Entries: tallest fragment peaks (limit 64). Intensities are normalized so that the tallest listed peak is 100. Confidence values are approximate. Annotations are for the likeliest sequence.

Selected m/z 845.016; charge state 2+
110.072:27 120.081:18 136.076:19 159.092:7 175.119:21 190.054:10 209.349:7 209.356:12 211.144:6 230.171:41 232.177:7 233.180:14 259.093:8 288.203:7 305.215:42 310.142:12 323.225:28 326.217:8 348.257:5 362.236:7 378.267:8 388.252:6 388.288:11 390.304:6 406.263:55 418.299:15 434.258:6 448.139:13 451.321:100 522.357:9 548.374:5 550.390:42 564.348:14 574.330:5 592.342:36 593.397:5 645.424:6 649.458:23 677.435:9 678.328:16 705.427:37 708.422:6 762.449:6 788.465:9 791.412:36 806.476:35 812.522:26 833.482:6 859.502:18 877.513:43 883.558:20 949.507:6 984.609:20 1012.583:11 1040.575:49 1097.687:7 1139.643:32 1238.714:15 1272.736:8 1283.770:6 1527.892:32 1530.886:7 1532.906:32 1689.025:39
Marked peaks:
136.076 imm(Y)
159.092 imm(W)
305.215 whole tag
378.267 a1
406.263 b1
451.321 y1
550.390 y2
564.348 a2
574.330 b2-H2O
592.342 b2
649.458 y3
677.435 a3
705.427 b3
788.465 b4-H2O
806.476 b4
812.522 y4
859.502 b5-H2O
877.513 b5
883.558 y5
984.609 y6
1012.583 a6
1040.575 b6
1097.687 y7
1139.643 b7
1238.714 b8
1283.770 y8
1689.025 precursor
Peptide call: (tmtpro)-TWLTAYVVK(tmtpro) (prob. 99%)
Modified residues: a TMTpro tag on the N-terminus and a TMTpro tag on K9
Chemical formula: C69[13C]14H131N13[15N]4O19
Calculated mass: 1688.0158 Da
Explained intensity: 60%
Bonds covered: 8 of 8
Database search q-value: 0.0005
Observed mass: 1688.017 Da
Order taken from the database: none

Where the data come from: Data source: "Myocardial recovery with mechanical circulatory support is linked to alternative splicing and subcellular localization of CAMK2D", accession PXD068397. The specimen is from Homo sapiens. Proteins were digested with trypsin. Acquisition was done on Q Exactive HF-X. Peaks come from MaxQuant's processed lists, in which most multiply charged fragments are given as 1+.